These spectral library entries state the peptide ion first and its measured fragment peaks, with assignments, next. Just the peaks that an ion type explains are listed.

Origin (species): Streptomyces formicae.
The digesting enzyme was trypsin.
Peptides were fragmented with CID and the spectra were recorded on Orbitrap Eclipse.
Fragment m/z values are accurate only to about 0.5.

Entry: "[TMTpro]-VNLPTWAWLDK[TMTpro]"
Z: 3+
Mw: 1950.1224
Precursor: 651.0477
mz_values: [451.3,452.3,499.4,543.8,566.3,567.3,612.3,631.4,636.8,679.5,680.4,693.4,751.3,865.6,1086.6,1087.6]
intensity_values: [0.50,0.10,0.09,0.30,1.00,0.33,0.50,0.10,0.57,0.36,0.14,0.54,0.11,0.10,0.25,0.21]
label: ["y1","y1 isotope","b6-H2O++","b7++","y2","y2 isotope","y7++","b3","b8++","y3","y3 isotope","b9++","b10++","y4","b7","b7 isotope"]
Est. probability: 99%

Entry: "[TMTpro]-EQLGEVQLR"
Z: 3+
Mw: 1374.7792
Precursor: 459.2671
mz_values: [175.1,258.1,281.6,288.1,338.2,342.1,351.1,366.7,407.7,416.2,417.2,431.2,453.2,480.7,515.3,516.3,544.6,562.3,563.2,601.3,644.4,645.4,675.4,676.4,701.4,702.4,732.4,861.5]
intensity_values: [0.07,0.13,0.22,0.20,0.74,0.07,0.43,0.64,0.20,0.64,0.10,0.61,0.08,0.38,0.68,0.17,0.08,0.94,0.19,0.13,0.36,0.09,0.52,0.09,1.00,0.26,0.13,0.22]
label: ["y1","y4++","b2++","y2","b3++","y6-H2O++","y6++","b4++","y7++","y3","y3 isotope","b5++","prec-H2O+++","b6++","y4","y4 isotope","b7++","b2","b2 isotope","b8++","y5","y5 isotope","b3","b3 isotope","y6","y6 isotope","b4","b5"]
Est. probability: 99%

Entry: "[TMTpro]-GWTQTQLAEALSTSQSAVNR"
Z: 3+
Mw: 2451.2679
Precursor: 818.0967
mz_values: [289.1,388.2,459.3,546.3,560.3,595.9,660.4,674.4,695.9,752.4,761.4,795.9,837.4,862.5,880.9,949.5,997.5,1006.4,1024.0,1062.5,1082.6,1119.6,1503.8]
intensity_values: [0.13,0.16,0.20,0.27,0.22,0.30,0.38,0.20,1.00,0.65,0.33,0.25,0.15,0.23,0.26,0.35,0.36,0.10,0.22,0.12,0.35,0.12,0.12]
label: ["y2","y3","y4","y5","b7++","b8++","b9++","y6","b10++","b11++","y7","b12++","b13-H2O++","y8","b14-H2O++","y9","b16++","b6","b17-H2O++","y10","b18++","b7","b11"]
Est. probability: 99%

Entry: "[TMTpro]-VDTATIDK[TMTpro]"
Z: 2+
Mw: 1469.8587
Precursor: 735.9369
mz_values: [376.2,404.3,451.3,519.3,566.4,620.3,679.3,691.3,727.1,780.5,792.5,851.5,887.5,905.5,952.6,1020.6,1021.5,1067.7]
intensity_values: [0.10,0.26,0.85,0.65,0.38,0.11,0.18,0.18,0.73,0.17,0.15,0.11,0.11,0.19,0.69,1.00,0.11,0.50]
label: ["a1","b1","y1","b2","y2","b3","y3","b4","prec-H2O++","y4","b5","y5","b6-H2O","b6","y6","b7","b7 isotope","y7"]
Est. probability: 99%